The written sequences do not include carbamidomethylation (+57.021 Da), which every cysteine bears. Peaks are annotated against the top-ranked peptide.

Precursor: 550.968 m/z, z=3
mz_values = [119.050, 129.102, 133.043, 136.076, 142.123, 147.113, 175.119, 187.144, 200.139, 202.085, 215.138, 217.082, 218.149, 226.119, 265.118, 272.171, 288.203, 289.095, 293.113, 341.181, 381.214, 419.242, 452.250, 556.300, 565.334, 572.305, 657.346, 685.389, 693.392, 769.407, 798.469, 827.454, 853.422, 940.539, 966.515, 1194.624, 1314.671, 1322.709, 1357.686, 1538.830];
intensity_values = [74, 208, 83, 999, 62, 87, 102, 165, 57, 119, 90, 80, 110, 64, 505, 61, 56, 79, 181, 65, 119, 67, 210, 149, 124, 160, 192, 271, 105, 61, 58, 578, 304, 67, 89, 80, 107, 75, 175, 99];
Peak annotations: y1-H2O (129.102); imm. C(cam) (133.043); imm. Y (136.076); y1 (147.113); a2 (187.144); y2-H2O (200.139); b2 (215.138); y2 (218.149); CQ internal (289.095); y3 (381.214); y4 (452.250); y5 (565.334); b5 (572.305); b6 (685.389); y6 (693.392); y13²⁺ (769.407); b7 (798.469); y7 (853.422); y8 (966.515); y10 (1194.624); y11 (1322.709)
Interpretation: ITNKDIICQIAYAK, probability 99%
Elemental formula: C73H123N19O22S | Intensity explained: 56% | Bond coverage: 13 of 13 | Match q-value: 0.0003 | From protein: Large ribosomal subunit protein uL18 (NEMVEDRAFT_v1g179973, A7RMX8) | Position in protein: 55-68 | Protein's organism: Nematostella vectensis | Precursor neutral mass: 1649.882 Da

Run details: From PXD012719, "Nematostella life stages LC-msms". The sample is from Nematostella vectensis. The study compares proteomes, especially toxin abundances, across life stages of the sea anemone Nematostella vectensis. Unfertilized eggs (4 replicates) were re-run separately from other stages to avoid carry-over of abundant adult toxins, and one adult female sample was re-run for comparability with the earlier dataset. Peptides were generated by digestion with trypsin. Tandem mass spectra were obtained on Q Exactive. Multiply charged fragments may be listed at their singly charged m/z, since the data were charge-deconvoluted.